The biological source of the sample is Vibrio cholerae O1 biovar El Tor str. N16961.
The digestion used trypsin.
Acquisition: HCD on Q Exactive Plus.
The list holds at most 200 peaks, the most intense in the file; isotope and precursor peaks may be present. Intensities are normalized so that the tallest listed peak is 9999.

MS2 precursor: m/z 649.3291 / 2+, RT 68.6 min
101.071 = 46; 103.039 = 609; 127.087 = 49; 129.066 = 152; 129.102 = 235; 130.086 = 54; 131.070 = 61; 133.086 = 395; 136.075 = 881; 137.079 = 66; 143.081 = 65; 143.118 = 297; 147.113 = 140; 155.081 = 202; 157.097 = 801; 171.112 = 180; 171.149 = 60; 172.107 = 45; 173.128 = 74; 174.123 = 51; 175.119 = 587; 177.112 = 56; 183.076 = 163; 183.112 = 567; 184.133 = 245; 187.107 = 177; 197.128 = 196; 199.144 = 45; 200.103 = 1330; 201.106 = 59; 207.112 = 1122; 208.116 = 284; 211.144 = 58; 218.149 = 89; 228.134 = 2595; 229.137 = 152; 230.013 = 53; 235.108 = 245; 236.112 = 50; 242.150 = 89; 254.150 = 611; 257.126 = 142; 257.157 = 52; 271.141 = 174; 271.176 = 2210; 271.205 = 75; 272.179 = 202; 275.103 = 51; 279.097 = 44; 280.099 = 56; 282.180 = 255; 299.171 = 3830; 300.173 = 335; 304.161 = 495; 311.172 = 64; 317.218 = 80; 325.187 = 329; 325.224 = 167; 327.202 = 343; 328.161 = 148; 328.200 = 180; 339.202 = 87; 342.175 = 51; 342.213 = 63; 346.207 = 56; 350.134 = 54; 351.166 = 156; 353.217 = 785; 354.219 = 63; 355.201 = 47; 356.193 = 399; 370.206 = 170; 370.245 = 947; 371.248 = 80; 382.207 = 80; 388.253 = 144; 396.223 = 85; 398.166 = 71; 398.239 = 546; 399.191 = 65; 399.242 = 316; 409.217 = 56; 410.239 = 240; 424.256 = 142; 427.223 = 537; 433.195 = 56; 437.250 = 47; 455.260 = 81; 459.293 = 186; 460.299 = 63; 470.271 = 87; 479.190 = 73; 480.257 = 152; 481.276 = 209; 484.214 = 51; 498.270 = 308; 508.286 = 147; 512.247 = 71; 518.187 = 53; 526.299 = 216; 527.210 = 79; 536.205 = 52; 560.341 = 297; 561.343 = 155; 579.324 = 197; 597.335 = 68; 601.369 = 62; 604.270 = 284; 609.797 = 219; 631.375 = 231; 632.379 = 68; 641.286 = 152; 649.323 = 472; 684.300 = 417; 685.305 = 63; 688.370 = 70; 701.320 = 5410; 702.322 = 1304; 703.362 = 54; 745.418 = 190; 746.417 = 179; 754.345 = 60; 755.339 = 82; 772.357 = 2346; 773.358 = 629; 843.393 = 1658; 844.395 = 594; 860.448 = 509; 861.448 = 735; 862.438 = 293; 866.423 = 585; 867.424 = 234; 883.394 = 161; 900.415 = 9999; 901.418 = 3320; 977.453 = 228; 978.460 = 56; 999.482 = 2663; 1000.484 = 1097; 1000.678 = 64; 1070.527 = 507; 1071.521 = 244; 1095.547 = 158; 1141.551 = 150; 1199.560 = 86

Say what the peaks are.
175.119 y1 +R | 304.161 y2 +E | 604.270 y5 +GNE | 701.320 y6 +P | 772.357 y7 +A | 843.393 y8 +A | 900.415 y9 +G | 999.482 y10 +V | 1070.527 y11 +A | 1141.551 y12 +A | 157.097 b2 +VG | 228.134 b3 +A | 299.171 b4 +A | 398.239 b5 +V | 455.260 b6 +G | 526.299 b7 +A | 597.335 b8 +A | 754.345 y7-H2O | 883.394 y9-NH3 | 437.250 b6-H2O | 508.286 b7-H2O | 579.324 b8-H2O | 129.102 a2 | 271.176 a4 | 370.245 a5 | 649.323 p++ | 101.071 int GA-CO | 127.087 int PG-CO | 129.066 int GA | 143.081 int AA | 143.118 int AV-CO | 155.081 int PG | 171.112 int AV | 200.103 int GAA | 242.150 int AAV | 398.166 int PGNE | 527.210 int PGNEE | 201.106 int GAA isotope | 229.137 b3 isotope | 272.179 a4 isotope | 300.173 b4 isotope | 371.248 a5 isotope | 399.242 b5 isotope | 702.322 y6 isotope | 773.358 y7 isotope | 844.395 y8 isotope | 901.418 y9 isotope | 1000.484 y10 isotope | 1071.521 y11 isotope

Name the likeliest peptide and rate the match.
VGAAVGAAPGNEER
Posterior probability: 99%
Competing matches: none